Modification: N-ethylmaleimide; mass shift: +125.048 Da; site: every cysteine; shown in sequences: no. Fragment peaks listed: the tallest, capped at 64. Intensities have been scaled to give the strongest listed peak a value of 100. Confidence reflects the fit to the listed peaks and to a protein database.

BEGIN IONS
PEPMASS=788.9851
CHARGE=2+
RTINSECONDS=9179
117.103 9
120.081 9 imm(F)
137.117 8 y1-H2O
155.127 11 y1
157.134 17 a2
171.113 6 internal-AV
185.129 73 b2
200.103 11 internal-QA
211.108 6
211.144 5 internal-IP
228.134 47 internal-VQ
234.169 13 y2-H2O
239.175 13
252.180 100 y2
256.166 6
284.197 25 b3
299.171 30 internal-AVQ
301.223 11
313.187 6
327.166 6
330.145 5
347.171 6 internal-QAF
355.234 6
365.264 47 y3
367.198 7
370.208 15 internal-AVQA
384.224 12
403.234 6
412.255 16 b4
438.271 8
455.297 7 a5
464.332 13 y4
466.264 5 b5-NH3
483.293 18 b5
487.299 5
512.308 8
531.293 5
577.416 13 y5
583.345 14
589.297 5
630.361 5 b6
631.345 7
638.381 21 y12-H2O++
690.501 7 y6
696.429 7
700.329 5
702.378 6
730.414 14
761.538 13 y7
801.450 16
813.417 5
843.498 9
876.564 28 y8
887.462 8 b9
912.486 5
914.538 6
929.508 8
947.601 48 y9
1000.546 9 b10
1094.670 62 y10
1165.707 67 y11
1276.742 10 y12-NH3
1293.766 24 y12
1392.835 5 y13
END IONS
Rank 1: LAVQAFADALLVIPK[Label:13C(6)15N(2)] (99%)
Mods: a heavy SILAC label on K15
Formula: C69[13C]6H125N15[15N]2O19
Mass error: +4.9 ppm
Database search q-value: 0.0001
Organism: Drosophila melanogaster
Residues whose order the peaks leave open: L1-A2

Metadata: Sample species: Drosophila melanogaster. Sample conditions: strain: S2R+; material: cells; silac mix: Hakai knockdown (heavy) vs lacZ control knockdown (light), forward. The proteins underwent trypsin digestion. Peptides were fragmented with HCD and the spectra were recorded on Q Exactive Plus.